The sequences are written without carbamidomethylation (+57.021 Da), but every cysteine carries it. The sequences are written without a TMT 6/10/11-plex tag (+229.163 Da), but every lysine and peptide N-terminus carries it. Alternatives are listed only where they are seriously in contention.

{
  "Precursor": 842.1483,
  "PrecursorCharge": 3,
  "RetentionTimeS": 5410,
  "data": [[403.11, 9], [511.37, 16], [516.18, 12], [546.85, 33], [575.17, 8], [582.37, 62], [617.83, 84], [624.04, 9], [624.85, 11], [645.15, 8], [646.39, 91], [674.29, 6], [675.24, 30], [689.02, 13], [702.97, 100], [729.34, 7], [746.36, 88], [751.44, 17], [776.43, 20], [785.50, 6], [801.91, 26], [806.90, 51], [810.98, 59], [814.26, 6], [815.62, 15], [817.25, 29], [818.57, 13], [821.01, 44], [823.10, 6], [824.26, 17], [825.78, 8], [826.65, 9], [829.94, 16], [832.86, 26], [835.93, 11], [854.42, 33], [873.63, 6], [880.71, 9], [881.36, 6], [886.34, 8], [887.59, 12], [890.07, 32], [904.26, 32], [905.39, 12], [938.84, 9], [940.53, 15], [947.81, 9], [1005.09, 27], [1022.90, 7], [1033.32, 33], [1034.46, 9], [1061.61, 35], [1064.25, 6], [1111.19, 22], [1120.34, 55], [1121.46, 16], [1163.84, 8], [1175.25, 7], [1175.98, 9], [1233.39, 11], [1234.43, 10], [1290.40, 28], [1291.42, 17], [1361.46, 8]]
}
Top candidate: LRAPGALLAAAGLSESATEIVER (firm)
Elemental formula: C107[13C]4H191N30[15N]O35 | Calculated monoisotopic mass: 2523.4223 Da | Source protein: Vacuolar protein sorting-associated protein 51 homolog (Vps51, Q3UVL4) | Protein positions: 379-401 | Taxon: Mus musculus | Measured neutral mass: 2523.423 Da
Interpreted peaks: 403.11 -> y(3); 511.37 -> b(8) 2+; 516.18 -> y(4); 546.85 -> b(9) 2+; 582.37 -> b(10) 2+; 617.83 -> b(11) 2+; 645.15 -> y(5); 646.39 -> b(12) 2+; 702.97 -> b(13) 2+; 729.34 -> y(6)-NH3; 746.36 -> b(14) 2+ or y(6); 801.91 -> b(15)-H2O 2+; 810.98 -> b(15) 2+; 817.25 -> y(7); 835.93 -> precursor-H2O 3+; 854.42 -> b(16) 2+; 886.34 -> y(8)-H2O; 890.07 -> b(17) 2+; 904.26 -> y(8); 905.39 -> y(8) isotope; 940.53 -> b(18) 2+; 1005.09 -> b(19) 2+; 1033.32 -> y(9); 1034.46 -> y(9) isotope; 1061.61 -> b(20) 2+; 1111.19 -> b(21) 2+; 1120.34 -> y(10); 1121.46 -> y(10) isotope; 1175.98 -> b(22) 2+; 1233.39 -> y(11); 1234.43 -> y(11) isotope; 1290.40 -> y(12); 1291.42 -> y(12) isotope; 1361.46 -> y(13)

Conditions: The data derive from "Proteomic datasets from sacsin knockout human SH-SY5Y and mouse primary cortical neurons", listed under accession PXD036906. Sample from Mus musculus. Proteins were subjected to digestion with trypsin. Peptides were fragmented with CID. Fragment m/z values are accurate only to about 0.5.